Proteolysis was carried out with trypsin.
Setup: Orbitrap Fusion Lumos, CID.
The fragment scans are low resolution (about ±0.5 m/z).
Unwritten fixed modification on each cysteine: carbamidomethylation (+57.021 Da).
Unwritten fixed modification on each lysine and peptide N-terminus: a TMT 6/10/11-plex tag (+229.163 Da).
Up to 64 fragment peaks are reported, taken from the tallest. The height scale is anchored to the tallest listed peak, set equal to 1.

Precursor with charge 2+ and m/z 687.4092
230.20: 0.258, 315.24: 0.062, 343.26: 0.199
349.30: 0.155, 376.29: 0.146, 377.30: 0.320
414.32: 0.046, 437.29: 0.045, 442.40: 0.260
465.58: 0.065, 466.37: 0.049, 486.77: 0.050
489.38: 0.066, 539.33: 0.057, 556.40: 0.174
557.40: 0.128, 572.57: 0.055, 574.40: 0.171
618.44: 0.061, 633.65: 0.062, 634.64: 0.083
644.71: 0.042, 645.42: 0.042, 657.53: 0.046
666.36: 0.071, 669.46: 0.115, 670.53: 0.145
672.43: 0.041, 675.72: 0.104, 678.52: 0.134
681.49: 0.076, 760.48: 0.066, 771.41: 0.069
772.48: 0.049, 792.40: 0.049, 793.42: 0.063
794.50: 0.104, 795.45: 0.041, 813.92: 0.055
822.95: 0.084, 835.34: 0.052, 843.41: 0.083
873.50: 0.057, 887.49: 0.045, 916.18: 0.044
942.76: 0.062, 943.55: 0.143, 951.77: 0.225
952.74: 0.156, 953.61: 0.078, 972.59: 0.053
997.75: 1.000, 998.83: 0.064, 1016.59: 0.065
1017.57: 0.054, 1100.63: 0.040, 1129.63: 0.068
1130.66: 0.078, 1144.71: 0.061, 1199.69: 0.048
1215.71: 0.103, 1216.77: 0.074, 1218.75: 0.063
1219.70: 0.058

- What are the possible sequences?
  FPGSAALVGAVR - high, 99%

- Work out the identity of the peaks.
    997.75 y11
  377.30 b1
  343.26 y7^2
  349.30 a1
  678.52 precursor-H2O^2
  843.41 y9
  760.48 b6
  998.83 y11 M+1
  618.44 b4
  873.50 b7
  972.59 b8
  1199.69 b11
  1100.63 b10

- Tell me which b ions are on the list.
  b1, b4, b6, b7, b8, b10 and b11.

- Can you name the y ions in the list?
  y7, y9 and y11.

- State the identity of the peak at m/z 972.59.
  That peak, m/z 972.59, is b8: the first 8 residues (FPGSAALV), charge 1+.